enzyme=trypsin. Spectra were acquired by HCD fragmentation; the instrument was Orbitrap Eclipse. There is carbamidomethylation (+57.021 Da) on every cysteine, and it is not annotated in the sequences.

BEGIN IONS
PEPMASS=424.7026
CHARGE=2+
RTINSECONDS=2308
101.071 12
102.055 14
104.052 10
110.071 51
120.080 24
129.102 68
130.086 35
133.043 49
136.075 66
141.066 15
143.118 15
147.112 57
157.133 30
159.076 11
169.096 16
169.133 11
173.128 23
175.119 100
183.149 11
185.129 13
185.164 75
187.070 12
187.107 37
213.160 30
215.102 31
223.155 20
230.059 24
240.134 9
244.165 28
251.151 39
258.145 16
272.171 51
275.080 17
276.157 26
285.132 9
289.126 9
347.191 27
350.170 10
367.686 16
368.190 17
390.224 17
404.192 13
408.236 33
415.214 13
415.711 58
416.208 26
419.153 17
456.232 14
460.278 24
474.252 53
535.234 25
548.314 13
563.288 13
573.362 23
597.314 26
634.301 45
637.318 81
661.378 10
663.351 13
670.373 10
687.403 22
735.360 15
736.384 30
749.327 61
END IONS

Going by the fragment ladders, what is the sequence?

Taking the precursor at m/z 424.7026 with its charge of 2+, we get a neutral mass of 847.391 Da.

Here is the y series, read from the C-terminus and starting from water plus a proton (19.018):
y1 147.112: +128.094 = K
y2 244.165: +97.053 = P
y3 404.192: +160.027 = C(+57.02)
y4 535.234: +131.042 = M
y5 634.301: +99.067 = V
y6 749.327: +115.026 = D
MH+ exceeds the last y ion by 99.07, corresponding to V

Peptide: VDVMCPK | calculated mass: 847.393 Da.

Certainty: high
Peak annotations:
ion	m/z
imm(M)	104.052
y1-H2O	129.102
y1-NH3	130.086
imm(C(cam))	133.043
y1	147.112
a2	187.107
b2	215.102
y2	244.165
y3	404.192
y4	535.234
y5	634.301
y6	749.327